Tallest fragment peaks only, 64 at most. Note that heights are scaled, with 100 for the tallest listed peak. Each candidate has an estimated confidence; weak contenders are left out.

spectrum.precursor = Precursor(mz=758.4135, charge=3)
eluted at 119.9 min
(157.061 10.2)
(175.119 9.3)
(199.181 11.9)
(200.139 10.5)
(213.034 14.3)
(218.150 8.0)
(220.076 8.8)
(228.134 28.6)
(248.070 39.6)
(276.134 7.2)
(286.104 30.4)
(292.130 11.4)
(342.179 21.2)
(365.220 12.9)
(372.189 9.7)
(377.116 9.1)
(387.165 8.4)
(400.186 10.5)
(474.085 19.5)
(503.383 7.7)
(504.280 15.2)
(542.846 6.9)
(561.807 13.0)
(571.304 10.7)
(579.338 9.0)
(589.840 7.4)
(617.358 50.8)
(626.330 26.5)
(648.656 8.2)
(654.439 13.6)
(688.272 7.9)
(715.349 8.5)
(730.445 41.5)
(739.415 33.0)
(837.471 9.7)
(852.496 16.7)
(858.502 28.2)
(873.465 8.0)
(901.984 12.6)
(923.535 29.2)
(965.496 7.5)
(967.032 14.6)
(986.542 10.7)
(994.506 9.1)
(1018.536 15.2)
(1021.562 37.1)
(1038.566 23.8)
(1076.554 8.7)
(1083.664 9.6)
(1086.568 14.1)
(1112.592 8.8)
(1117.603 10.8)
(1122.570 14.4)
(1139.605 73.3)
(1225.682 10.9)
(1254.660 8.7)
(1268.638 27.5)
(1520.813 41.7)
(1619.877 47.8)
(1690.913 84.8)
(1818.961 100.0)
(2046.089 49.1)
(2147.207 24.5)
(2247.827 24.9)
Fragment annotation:
y1 +R: 175.119
y5: 654.439
y10^2: 579.338
y13 +FTD: 1520.813
y14 +V: 1619.877
y15 +A: 1690.913
y16 +Q: 1818.961
y18 +NL: 2046.089
b2 +LN: 228.134
b3 +N: 342.179
y7-H2O: 852.496
y11-H2O: 1254.660
a2: 200.139
Plausible peptides:
1. LNNLQAVFTDLSSTDLIRPR, 90%
Mods: none | Molecular formula: C99H165N29O32 | Monoisotopic mass: 2272.2175 Da | Precursor error: +0.5 ppm | Bond coverage: 9 of 19 | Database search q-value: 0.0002 | Precursor neutral mass: 2272.219 Da | Order taken from the database: L1-N2, F8-D10, L11-D15, L16-P19
Another precursor seems to contribute: SC[+57.0215]ETDALINFFAK (2+, m/z 758.36): y2 218.150, b2 248.070, y3 365.220, y5 626.330, y6 739.415, y8 923.535, y9 1038.566, y10 1139.605

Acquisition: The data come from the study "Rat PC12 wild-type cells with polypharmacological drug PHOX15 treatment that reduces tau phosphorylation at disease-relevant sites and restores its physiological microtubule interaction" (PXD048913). Taxon: Rattus norvegicus. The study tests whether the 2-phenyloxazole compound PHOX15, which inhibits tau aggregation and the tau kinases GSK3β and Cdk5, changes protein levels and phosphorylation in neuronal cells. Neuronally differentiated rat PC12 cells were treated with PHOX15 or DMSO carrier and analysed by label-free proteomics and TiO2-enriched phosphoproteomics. Cleavage enzyme: trypsin. MS used: Q Exactive.